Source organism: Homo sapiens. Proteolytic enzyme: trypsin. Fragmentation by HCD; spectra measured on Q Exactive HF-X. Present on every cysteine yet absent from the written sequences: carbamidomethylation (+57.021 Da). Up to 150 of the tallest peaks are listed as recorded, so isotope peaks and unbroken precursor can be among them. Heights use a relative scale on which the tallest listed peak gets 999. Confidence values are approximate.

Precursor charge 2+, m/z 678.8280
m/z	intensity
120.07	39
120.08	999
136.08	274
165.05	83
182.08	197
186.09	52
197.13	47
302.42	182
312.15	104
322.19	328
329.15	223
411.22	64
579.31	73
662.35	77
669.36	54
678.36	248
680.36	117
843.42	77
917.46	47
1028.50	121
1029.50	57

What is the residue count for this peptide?
Peptide length = 12 residues.

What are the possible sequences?
VPVDPATYGQFY
Estimated probability: 99%

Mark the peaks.
- imm F, 120.08
- imm Y, 136.08
- y(1), 182.08
- internal GQ, 186.09
- b(2), 197.13
- internal PVD, 312.15
- y(2), 329.15
- b(4), 411.22
- b(6), 579.31
- b(7)-H2O, 662.35
- b(8), 843.42
- b(10), 1028.50
- b(10) iso1, 1029.50

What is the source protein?
Gelsolin (GSN, P06396), residues 458 to 469 (shared; other genes: 1).